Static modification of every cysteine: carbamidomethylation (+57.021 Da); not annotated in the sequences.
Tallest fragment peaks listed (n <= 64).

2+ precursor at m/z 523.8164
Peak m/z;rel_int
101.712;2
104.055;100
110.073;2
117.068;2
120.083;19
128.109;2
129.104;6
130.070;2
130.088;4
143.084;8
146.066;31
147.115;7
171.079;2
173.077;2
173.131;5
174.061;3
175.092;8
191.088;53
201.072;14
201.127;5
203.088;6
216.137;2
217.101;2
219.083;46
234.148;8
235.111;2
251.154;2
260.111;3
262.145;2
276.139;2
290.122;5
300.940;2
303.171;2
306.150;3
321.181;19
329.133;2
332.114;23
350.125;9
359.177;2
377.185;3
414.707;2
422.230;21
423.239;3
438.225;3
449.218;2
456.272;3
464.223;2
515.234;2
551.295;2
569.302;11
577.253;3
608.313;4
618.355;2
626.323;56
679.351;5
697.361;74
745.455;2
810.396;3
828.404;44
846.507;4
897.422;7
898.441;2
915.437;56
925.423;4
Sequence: VTTAEALITK, fairly confident
Modifications: none; Calculated monoisotopic mass: 1045.6019 Da; Explained intensity: 4%; Bonds covered: 3 of 9; Precursor neutral mass: 1045.618 Da; Order taken from the database: V1-T2, A4-T9
Matched peaks: 147.115 y1, 201.127 b2, 173.131 a2, 846.507 y8, 130.088 y1-NH3, 745.455 y7

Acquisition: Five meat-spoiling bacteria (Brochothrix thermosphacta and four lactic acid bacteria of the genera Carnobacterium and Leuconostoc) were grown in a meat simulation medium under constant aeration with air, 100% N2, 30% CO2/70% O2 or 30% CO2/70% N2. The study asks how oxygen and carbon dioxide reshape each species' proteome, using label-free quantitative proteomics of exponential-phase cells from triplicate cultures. Experimental condition: material: bacterial cells; medium: meat simulation medium; time: exponential growth phase. Digestion was done with trypsin. Mass spectrometer: Q Exactive HF-X. Fragmentation method: HCD.